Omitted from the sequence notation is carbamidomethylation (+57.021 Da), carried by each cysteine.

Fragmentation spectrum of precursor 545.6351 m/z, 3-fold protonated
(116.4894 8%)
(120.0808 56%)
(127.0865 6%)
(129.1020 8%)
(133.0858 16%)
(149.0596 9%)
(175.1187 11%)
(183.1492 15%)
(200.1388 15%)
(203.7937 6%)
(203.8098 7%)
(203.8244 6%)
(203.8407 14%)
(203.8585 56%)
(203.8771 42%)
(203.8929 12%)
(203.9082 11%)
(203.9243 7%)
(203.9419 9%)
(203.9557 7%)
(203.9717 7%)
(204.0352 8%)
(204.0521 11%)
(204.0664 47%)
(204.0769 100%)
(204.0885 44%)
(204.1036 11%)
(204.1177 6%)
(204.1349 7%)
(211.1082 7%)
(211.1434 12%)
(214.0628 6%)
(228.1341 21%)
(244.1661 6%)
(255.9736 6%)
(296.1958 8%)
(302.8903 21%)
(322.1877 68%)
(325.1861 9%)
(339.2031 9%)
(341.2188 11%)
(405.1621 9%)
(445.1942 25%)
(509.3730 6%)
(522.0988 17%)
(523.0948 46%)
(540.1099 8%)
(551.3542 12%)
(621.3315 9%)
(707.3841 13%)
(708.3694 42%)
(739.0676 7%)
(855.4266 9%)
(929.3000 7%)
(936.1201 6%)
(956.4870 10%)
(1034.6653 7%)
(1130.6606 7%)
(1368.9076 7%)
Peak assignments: y1 at 175.1187, y2 at 322.1877, y5 at 621.3315, y6 at 708.3694, y7 at 855.4266, y8 at 956.4870, b2 at 228.1341, b3 at 341.2188, b5 at 551.3542, b2-17 at 211.1082, a2 at 200.1388, int NLP at 325.1861, int PIQ at 339.2031, Imm-F at 120.0808
Candidate: INLPIQTFSALN[Deamidated]FR 98%
Mods: deamidation on N12; Formula: C76H119N19O21; Theoretical neutral mass: 1633.8828 Da; Intensity explained: 29%; Bond coverage: 9 of 13; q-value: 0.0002

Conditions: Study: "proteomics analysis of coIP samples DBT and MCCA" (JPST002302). The sample was sourced from Mus musculus. Sample conditions: treatment: IgG control pull-down. Proteins were cut into peptides with trypsin. Mass spectrometer Q Exactive, fragmentation HCD.